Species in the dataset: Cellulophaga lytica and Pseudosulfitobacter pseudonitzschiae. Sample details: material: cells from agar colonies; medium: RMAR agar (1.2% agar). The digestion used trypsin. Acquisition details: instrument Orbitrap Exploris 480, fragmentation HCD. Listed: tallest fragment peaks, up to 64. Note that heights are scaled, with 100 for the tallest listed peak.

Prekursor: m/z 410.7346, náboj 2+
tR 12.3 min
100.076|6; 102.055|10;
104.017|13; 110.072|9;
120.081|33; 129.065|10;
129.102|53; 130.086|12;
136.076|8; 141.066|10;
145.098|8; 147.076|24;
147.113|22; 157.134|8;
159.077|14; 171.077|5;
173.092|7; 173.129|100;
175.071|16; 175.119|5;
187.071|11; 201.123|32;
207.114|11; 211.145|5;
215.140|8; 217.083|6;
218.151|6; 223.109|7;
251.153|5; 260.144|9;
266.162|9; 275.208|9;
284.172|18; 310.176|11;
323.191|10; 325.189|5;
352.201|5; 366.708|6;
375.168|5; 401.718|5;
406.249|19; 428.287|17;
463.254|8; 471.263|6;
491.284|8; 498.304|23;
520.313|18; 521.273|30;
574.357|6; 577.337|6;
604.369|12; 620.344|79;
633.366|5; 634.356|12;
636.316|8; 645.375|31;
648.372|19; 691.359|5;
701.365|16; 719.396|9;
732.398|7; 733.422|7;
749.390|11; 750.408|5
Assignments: y_1 +K (147.113), y_2 +K (275.208), y_3 +M (406.249), y_4 +D (521.273), y_5 +V (620.344), y_6 +L (733.422), b_2 +SL (201.123), y_1-H2O (129.102), y_1-NH3 (130.086), a_2 (173.129), int. DMK (375.168)
Call: SLVDMKK
Match confidence: 99%
Competing matches: -
Error: +2.7 ppm; Backbone bonds with an ion: 6 of 6; Protein match: 3-methyl-2-oxobutanoate hydroxymethyltransferase (panB, F0RAC9); Protein positions: 15-21; Protein's organism: Cellulophaga lytica; Precursor neutral mass: 819.455 Da; Stretches of unproven order: none